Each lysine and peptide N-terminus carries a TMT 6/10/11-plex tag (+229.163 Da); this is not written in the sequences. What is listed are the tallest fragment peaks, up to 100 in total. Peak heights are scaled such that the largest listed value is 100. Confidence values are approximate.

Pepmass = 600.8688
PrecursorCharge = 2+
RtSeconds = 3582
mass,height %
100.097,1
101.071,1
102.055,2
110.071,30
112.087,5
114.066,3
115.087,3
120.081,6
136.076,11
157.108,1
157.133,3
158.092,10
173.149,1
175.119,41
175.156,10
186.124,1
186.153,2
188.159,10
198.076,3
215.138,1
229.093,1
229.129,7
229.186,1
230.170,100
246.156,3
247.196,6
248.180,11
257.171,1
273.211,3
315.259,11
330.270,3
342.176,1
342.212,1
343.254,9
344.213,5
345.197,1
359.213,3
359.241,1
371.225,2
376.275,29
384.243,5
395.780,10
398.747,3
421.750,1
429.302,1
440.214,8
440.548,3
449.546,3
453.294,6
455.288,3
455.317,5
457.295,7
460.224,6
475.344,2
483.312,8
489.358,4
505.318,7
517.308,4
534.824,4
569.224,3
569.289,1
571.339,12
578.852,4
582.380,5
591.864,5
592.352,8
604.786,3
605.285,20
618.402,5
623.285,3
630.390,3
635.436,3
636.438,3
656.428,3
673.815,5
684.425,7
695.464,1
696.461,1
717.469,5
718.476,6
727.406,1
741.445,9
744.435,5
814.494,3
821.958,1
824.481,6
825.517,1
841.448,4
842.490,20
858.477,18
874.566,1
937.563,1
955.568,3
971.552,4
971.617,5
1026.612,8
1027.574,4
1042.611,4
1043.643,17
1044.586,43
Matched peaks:
112.087: R-NH3 immonium
157.108: y1-H2O
158.092: y1-NH3
175.119: y1
229.129: y2-NH3
230.170: cleaved tag
246.156: y2
315.259: a1
342.176: int. NNL
342.212: y3-NH3
343.254: b1
359.241: y3
429.302: a2
457.295: b2
517.308: y5
571.339: b3
591.864: precursor-H2O(2+)
592.352: precursor-NH3(2+)
630.390: y6
656.428: a4
684.425: b4
727.406: y7-NH3
741.445: b5
744.435: y7
814.494: a6
824.481: b6-H2O
841.448: y8-NH3
842.490: b6
858.477: y8
937.563: b7-H2O
955.568: b7
1026.612: b8
Call: INNLGTIAR
Match confidence: confident
Modifications: only the fixed ones
Elemental formula: C49[13C]4H94N15[15N]O15
Theoretical neutral mass: 1199.7189 Da
Error: +3.4 ppm
Explained intensity: 46%
Backbone bonds with an ion: 8 of 8
Observed mass: 1199.723 Da
Residues the ladder does not order: none

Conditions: Sample: Plasmodium falciparum. Recorded for this sample: material: schizont-infected erythrocytes; genotype: PfAIP-2xFKBP-GFP with mCherry-FRB-BirA* ligase; extract: streptavidin enrichment of biotinylated proteins; method: TMT labelling, nanoLC-MS/MS Q Exactive Plus, positive DDA; mixed samples: rapalog-treated and untreated. The digesting enzyme was trypsin.